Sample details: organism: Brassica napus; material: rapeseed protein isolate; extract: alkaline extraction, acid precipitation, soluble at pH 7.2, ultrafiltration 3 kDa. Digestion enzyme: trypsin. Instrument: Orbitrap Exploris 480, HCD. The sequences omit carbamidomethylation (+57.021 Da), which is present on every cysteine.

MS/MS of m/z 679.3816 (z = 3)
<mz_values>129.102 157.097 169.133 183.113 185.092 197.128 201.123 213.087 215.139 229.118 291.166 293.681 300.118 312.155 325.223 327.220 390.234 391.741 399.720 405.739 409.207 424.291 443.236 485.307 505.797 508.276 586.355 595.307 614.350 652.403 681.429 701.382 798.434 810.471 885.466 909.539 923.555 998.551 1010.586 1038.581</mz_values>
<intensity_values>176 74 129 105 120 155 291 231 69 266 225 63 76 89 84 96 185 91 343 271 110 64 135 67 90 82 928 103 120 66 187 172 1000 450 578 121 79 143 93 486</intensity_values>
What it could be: {"LDPVKVTGVEISPDPVVSGK": "confident, 99%"}
Mods: none | Mass error: +1.4 ppm | Explained intensity: 89% | Bonds covered: 11 of 19 | Order not fixed by the main ion series: L1-D2, P3-V6, T7-G8, P15-V16, S18-K20
Peaks accounted for: 129.102 (y1-H2O) | 157.097 (internal GV) | 169.133 (internal PV-CO) | 185.092 (internal SP) | 197.128 (internal PV) | 201.123 (a2) | 213.087 (internal DP) | 229.118 (b2) | 291.166 (y3) | 293.681 (y6++) | 300.118 (internal SPD) | 312.155 (internal DPV) | 325.223 (internal PVK) | 390.234 (y4) | 399.720 (y8++) | 405.739 (b8++) | 409.207 (internal PDPV) | 424.291 (internal PVKV) | 443.236 (y9++) | 508.276 (internal PDPVV) | 586.355 (y6) | 595.307 (internal PDPVVS) | 652.403 (b6) | 701.382 (y7) | 798.434 (y8) | 810.471 (b8) | 885.466 (y9) | 909.539 (b9) | 998.551 (y10) | 1010.586 (a10) | 1038.581 (b10)